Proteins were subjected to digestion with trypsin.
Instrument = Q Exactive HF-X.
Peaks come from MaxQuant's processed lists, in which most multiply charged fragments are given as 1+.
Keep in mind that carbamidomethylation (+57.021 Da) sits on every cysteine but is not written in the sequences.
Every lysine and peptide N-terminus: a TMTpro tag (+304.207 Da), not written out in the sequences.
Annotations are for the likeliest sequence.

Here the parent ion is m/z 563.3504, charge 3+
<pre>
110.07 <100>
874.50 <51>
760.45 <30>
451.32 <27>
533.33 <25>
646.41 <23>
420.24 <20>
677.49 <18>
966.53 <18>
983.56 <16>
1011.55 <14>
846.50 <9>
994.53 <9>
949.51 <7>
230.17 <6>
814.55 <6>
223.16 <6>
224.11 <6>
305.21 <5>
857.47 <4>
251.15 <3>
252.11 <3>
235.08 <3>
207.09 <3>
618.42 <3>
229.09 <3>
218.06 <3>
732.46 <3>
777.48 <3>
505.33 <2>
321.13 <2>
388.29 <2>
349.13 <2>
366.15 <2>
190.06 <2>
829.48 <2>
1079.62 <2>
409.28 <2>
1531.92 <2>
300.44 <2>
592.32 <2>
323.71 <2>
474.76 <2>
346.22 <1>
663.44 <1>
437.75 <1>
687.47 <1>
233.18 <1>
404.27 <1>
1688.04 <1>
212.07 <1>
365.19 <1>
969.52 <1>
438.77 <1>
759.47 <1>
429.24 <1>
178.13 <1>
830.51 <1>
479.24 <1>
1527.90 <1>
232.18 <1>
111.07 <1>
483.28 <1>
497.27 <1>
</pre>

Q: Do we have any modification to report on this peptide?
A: Modifications to report: none.

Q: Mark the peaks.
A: 110.07: imm. H, 223.16: internal-HI-CO, 224.11: internal-NH-CO, 229.09: internal-NN, 251.15: internal-HI, 252.11: internal-NH, 305.21: cleaved tag, 365.19: internal-NHI, 366.15: internal-NNH, 420.24: b1, 451.32: y1, 479.24: internal-LNNH, 497.27: b6-H2O++, 505.33: a2, 533.33: b2, 618.42: a3, 646.41: b3, 677.49: y3, 732.46: a4, 760.45: b4, 814.55: y4, 846.50: a5, 857.47: b5-NH3, 874.50: b5, 983.56: a6, 994.53: b6-NH3, 1011.55: b6, 1688.04: parent

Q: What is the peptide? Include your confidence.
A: DLLNNHILK
Conf.: 99%
Other possibilities: none in contention

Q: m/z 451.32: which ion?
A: Ion y1 is the peak at m/z 451.32: the last residue (K), charge 1+.

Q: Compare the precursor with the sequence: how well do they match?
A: Theory gives m/z 563.3499; the error is then +0.9 ppm.

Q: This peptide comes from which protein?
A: Transforming growth factor-beta-induced protein ig-h3 (TGFBI, Q15582), residues 305 to 313.